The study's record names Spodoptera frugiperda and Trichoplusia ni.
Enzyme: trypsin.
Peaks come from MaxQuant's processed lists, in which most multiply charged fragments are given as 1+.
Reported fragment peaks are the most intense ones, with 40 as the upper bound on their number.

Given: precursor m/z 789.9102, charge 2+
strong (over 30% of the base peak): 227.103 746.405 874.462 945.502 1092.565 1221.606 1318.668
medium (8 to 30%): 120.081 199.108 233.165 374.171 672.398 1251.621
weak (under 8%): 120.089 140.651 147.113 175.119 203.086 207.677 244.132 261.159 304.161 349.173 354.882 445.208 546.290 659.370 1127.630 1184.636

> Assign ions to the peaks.
175.119 y1 +R, 304.161 y2 +E, 546.290 y4 +EL, 659.370 y5 +L, 746.405 y6 +S, 874.462 y7 +Q, 945.502 y8 +A, 1092.565 y9 +F, 1221.606 y10 +E, 1318.668 y11 +P, 261.159 b2 +LF, 233.165 a2, 199.108 internal PE-CO, 227.103 internal PE, 374.171 internal FPE, 445.208 internal PEFA, 120.081 imm F

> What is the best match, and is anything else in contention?
  LFPEFAQSLELER, probability 99%

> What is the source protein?
Coatomer subunit beta' (LOC118275640, A0A9R0EPI2, Spodoptera frugiperda), residues 813 to 825; it is shared, with other genes numbering 2.